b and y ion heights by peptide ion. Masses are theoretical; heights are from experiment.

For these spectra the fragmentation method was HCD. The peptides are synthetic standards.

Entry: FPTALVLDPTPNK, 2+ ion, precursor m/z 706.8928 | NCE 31
147.11	4	y1
245.13	19	b2
261.16	6	y2
346.18	12	b3
358.21	63	y3
417.21	16	b4
459.26	5	y4
530.30	17	b5
556.31	100	y5
629.37	17	b6
633.36	25	y12++
671.34	18	y6
742.45	5	b7
784.42	38	y7
857.48	25	b8
883.49	44	y8
996.57	32	y9
1055.58	4	b10
1067.61	26	y10
1168.66	35	y11
1265.71	4	y12

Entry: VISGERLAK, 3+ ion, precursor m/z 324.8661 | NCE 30
147.11	51	y1
213.16	8	b2
218.15	13	y2
244.17	3	y4++
331.23	3	y3
337.20	19	y6++
380.72	75	y7++
437.26	9	y8++
487.34	13	y4
616.38	14	y5
673.40	62	y6
760.43	100	y7

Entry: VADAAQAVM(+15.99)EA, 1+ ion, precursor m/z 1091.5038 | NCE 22
357.18	5	b4
366.13	14	y3
428.21	12	b5
465.20	10	y4
536.24	19	y5
556.27	45	b6
627.31	96	b7
664.30	35	y6
726.38	100	b8
735.33	15	y7
806.37	4	y8
873.41	49	b9
921.40	8	y9
1002.46	64	b10

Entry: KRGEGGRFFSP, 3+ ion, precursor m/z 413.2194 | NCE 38
116.07	100	y1
203.10	10	y2
285.20	3	b2
371.21	35	b7++
444.74	8	b8++
471.27	2	b4
518.28	7	b9++
561.79	2	b10++
585.31	4	b6

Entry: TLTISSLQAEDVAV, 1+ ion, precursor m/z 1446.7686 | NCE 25
516.30	11	b5
603.33	12	b6
716.42	29	b7
844.48	59	b8
915.51	71	b9
1044.56	62	b10
1159.58	100	b11
1258.65	64	b12
1329.69	42	b13

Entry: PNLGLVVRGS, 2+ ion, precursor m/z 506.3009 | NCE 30
106.05	3	y1
212.10	100	b2
319.17	8	y3
325.19	30	b3
382.21	8	b4
418.24	23	y4
425.27	3	b8++
495.29	5	b5
517.31	45	y5
630.39	24	y6
687.41	91	y7
800.50	59	y8
914.54	37	y9

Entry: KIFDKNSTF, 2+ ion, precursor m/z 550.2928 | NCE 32
166.09	27	y1
242.19	20	b2
267.13	18	y2
389.25	8	b3
417.23	2	b7++
467.75	8	b8++
504.28	18	b4
596.30	18	y5
632.38	6	b5
711.33	26	y6
746.42	4	b6
833.45	6	b7
858.40	100	y7
934.50	6	b8
971.48	29	y8

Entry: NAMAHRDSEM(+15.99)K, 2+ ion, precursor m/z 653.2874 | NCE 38
147.11	73	y1
186.09	100	b2
294.15	48	y2
317.13	54	b3
388.16	8	b4
506.72	19	b9++
510.22	5	y4
560.75	7	y9++
596.27	9	y10++
781.35	8	y6
796.35	12	b7
918.41	27	y7
989.45	29	y8
1012.43	62	b9
1120.49	10	y9

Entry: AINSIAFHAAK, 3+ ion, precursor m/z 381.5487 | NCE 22
147.11	4	y1
185.13	36	b2
218.15	3	y2
289.19	5	y3
299.17	3	b3
322.68	7	y6++
379.22	12	y7++
386.20	4	b4
422.74	28	y8++
426.25	8	y4
427.73	5	b8++
479.76	100	y9++
536.30	8	y10++
573.31	18	y5
644.35	70	y6
757.44	26	y7
844.47	6	y8
854.45	5	b8

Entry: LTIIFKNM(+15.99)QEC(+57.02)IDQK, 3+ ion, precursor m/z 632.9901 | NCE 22
147.11	4	y1
215.14	45	b2
275.17	10	y2
328.22	10	b3
390.20	4	y3
489.28	1	b8++
503.28	2	y4
553.31	1	b9++
617.83	1	b10++
655.30	13	y10++
663.31	6	y5
697.84	1	b11++
728.83	77	y11++
754.39	2	b12++
785.37	90	y12++
792.36	4	y6
811.90	2	b13++
841.92	100	y13++
892.44	22	y14++
920.41	2	y7
1181.49	2	y9

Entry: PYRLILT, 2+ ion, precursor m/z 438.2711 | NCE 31
120.07	35	y1
233.15	11	y2
265.66	17	b4++
322.20	19	b5++
417.22	21	b3
530.31	47	b4
643.39	100	b5
756.48	27	b6
778.48	29	y6

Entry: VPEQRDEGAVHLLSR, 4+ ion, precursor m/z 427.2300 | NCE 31
175.12	8	y1
197.13	2	b2
244.66	2	y4++
262.15	10	y2
313.19	46	y5++
362.73	6	y6++
375.24	44	y3
426.76	6	y8++
460.92	24	y12+++
488.32	63	y4
491.28	3	y9++
491.73	7	b9++
503.93	42	y13+++
511.27	1	b14+++
536.28	100	y14+++
625.38	27	y5
690.87	6	y12++
724.45	3	y6
755.39	7	y13++
982.46	22	b9

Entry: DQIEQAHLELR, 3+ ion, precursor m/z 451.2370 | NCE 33
175.12	33	y1
244.09	78	b2
288.20	73	y2
334.20	64	y5++
357.18	2	b3
369.72	38	y6++
417.25	55	y3
433.75	15	y7++
498.27	55	y8++
530.33	100	y4
554.81	34	y9++
667.39	86	y5
738.43	75	y6
866.48	38	y7
995.53	16	y8